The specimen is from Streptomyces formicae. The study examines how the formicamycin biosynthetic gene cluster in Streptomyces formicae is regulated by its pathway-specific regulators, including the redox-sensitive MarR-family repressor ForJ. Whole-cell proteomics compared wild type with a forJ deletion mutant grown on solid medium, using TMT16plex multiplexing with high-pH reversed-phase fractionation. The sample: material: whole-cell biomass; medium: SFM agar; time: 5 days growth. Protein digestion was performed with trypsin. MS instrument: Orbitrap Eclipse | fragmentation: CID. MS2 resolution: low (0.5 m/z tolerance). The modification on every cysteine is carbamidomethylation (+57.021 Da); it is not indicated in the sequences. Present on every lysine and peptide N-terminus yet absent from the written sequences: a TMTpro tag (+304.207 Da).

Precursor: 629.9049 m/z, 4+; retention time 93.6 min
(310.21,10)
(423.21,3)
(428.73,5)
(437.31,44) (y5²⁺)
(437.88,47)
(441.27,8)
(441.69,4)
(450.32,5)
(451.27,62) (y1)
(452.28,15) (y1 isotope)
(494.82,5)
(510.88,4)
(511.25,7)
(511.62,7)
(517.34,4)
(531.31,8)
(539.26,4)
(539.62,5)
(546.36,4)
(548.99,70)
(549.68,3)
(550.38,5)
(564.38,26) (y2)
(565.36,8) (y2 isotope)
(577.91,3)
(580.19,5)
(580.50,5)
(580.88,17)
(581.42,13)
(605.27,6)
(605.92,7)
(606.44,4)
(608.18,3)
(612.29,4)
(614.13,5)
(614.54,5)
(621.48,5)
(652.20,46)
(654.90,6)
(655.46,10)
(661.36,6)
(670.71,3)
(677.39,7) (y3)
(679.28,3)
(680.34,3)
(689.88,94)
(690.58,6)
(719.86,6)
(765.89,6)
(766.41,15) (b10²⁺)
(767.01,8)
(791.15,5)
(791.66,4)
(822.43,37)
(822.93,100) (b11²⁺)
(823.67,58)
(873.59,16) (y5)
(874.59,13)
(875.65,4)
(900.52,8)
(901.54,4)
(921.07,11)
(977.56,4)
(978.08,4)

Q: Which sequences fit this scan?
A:
* SGKPLGPLDGIPVLLK - very high, 99%

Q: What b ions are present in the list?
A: b10 and b11.

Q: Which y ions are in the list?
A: y1, y2, y3 and y5.